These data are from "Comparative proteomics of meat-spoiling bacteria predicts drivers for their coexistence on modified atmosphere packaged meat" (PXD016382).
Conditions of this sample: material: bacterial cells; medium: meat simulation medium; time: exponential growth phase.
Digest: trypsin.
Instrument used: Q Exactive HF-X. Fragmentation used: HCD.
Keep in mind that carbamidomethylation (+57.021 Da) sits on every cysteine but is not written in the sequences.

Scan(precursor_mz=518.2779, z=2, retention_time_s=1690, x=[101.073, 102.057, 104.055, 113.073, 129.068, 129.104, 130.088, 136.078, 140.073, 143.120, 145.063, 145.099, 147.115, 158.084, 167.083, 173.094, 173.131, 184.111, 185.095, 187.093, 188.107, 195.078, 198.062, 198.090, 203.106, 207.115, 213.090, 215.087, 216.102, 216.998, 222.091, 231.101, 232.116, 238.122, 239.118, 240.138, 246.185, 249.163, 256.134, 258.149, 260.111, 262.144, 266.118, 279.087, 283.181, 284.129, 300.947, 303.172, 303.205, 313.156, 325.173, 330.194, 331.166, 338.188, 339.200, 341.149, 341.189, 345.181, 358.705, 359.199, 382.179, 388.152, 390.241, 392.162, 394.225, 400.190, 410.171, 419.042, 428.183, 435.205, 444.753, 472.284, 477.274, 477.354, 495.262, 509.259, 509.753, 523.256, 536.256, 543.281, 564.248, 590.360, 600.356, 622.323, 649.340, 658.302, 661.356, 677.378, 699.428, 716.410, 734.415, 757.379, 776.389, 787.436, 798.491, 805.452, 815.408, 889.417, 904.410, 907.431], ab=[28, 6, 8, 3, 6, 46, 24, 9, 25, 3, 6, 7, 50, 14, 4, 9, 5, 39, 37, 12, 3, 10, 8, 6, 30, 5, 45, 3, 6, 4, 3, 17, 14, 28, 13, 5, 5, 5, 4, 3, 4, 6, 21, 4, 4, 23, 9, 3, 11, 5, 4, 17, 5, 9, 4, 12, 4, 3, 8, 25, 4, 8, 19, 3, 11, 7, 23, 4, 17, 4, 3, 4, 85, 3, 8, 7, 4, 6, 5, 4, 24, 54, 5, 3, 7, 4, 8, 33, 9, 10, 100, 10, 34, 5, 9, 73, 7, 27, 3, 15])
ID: ETAGSISSGVK
Match confidence: 99%
Calculated mass: 1034.5244 Da | Precursor error: +16.2 ppm | Bonds covered: 9 of 10 | Neutral mass: 1034.541 Da
Labelled peaks:
m/z 734.415: y8+
m/z 477.274: y5+
m/z 805.452: y9+
m/z 590.360: y6+
m/z 147.115: y1+
m/z 129.104: y1-H2O+
m/z 213.090: b2-H2O+
m/z 203.106: a2+
m/z 101.073: internal AG-CO
m/z 359.199: y8-NH3++
m/z 130.088: y1-NH3+
m/z 284.129: b3-H2O+
m/z 390.241: y4+
m/z 428.183: b5-H2O+
m/z 231.101: b2+
m/z 330.194: y7-H2O++
m/z 341.149: b4-H2O+
m/z 303.205: y3+
m/z 394.225: y9-H2O++
m/z 716.410: y8-H2O+
m/z 173.094: internal TA
m/z 358.705: y8-H2O++
m/z 145.099: internal TA-CO
m/z 198.090: internal AGS-H2O
m/z 216.102: internal AGS
m/z 102.057: a1+
m/z 129.068: internal AG
m/z 145.063: internal GS
m/z 787.436: y9-H2O+
m/z 240.138: internal GSI-H2O
m/z 246.185: y2+
m/z 331.166: internal SSGV
m/z 339.200: y7++
m/z 258.149: internal GSI
m/z 345.181: internal GSIS
m/z 444.753: y10-H2O++